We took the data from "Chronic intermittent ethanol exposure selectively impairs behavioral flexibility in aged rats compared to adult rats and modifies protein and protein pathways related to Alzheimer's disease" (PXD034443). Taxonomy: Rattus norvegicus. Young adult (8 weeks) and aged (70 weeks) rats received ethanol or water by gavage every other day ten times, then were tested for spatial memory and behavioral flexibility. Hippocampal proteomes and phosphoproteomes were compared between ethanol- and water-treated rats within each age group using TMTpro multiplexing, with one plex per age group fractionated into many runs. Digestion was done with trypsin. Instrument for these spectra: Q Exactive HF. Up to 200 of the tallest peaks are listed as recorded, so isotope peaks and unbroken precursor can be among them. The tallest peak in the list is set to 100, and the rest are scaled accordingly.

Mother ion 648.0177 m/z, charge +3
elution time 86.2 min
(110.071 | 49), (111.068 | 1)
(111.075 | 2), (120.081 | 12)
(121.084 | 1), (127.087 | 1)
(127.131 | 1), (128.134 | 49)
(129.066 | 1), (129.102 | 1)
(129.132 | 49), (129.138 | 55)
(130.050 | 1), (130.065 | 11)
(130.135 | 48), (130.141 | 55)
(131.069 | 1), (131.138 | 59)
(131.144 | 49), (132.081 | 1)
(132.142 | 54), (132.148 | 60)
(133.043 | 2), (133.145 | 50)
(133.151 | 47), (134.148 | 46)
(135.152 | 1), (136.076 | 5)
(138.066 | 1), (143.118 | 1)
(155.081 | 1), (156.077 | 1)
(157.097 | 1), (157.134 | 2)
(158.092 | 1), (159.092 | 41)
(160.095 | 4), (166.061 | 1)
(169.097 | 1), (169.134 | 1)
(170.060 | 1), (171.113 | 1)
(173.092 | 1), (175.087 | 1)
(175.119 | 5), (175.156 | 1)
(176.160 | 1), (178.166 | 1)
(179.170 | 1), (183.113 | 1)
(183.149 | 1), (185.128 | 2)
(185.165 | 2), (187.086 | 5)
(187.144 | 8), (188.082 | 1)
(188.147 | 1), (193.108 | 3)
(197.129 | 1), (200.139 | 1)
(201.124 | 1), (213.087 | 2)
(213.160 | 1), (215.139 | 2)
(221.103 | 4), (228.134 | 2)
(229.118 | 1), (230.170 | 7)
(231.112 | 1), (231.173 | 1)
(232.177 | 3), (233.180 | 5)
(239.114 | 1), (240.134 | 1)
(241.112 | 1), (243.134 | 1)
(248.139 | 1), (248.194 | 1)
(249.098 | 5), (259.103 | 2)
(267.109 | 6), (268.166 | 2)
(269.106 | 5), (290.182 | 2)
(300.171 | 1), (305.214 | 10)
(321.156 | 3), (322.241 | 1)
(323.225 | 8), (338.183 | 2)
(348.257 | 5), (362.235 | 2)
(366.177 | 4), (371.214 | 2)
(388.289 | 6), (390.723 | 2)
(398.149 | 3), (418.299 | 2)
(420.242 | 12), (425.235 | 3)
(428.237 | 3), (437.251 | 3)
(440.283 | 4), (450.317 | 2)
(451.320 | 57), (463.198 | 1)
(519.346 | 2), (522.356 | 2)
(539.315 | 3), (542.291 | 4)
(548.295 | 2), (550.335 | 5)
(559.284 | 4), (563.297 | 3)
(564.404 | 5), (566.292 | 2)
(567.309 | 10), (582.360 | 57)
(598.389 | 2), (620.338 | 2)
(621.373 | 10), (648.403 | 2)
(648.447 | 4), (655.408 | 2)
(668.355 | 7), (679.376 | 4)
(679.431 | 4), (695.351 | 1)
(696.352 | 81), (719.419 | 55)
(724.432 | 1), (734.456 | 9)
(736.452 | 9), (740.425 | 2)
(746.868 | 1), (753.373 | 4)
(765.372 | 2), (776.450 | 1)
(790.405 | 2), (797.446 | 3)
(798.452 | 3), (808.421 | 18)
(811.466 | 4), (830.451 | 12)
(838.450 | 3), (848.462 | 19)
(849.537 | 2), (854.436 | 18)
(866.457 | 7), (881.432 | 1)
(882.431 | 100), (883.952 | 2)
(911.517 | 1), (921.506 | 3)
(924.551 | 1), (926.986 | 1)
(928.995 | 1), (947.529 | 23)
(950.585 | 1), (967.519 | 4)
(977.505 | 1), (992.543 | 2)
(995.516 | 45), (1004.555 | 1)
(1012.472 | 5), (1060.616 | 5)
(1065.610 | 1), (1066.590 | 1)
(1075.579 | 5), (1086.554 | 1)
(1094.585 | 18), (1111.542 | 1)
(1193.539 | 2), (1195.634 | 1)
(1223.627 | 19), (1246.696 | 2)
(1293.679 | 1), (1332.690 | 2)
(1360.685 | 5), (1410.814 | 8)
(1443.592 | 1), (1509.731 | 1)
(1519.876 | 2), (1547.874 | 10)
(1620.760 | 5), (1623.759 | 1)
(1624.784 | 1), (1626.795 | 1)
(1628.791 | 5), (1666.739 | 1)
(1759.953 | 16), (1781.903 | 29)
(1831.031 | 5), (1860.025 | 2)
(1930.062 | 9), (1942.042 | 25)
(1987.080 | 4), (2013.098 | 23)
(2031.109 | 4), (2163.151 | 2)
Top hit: (+304.21)-DFEWIVEHMK(+304.21), 0.99
Mods: a TMTpro tag on the N-terminus and a TMTpro tag on K10 | Molecular formula: C78[13C]14H138N16[15N]4O23S | Precursor error: -0.1 ppm | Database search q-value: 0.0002 | Protein's organism: Rattus norvegicus | Observed mass: 1941.031 Da
Peak labels: b4 = 882.431; b3 = 696.352; reporter = 132.148; reporter = 131.138; y2 = 582.360; y1 = 451.320; reporter = 130.141; reporter = 129.138; y3 = 719.419; reporter = 132.142; reporter = 133.145; reporter = 128.134; reporter = 129.132; imm H = 110.071; reporter = 131.144; reporter = 130.135; reporter = 133.151; reporter = 134.148; b5 = 995.516; imm W = 159.092; prec = 1942.042; y5 = 947.529; b7 = 1223.627; y4 = 848.462; b6 = 1094.585; a4 = 854.436; b1 = 420.242; y4-H2O = 830.451; imm F = 120.081; b2 = 567.309; intact tag = 305.214; a3 = 668.355; int(EH) = 267.109; int(EH-H2O) = 249.098; int(HM) = 269.106; y6 = 1060.616; b8 = 1360.685; a5 = 967.519; imm W M+1 = 160.095; int(VEH) = 366.177; int(EHM) = 398.149; a2 = 539.315; int(IV-CO) = 185.165; imm H M+1 = 111.075; y7 = 1246.696; a8 = 1332.690; int(WI) = 300.171; int(VE-CO) = 201.124; int(IV) = 213.160; int(FEW) = 463.198; int(EH-CO) = 239.114; a7 = 1195.634; int(VE) = 229.118; imm F M+1 = 121.084; b5-H2O = 977.505; int(HM-CO) = 241.112; a6 = 1066.590; reporter = 127.131; reporter = 135.152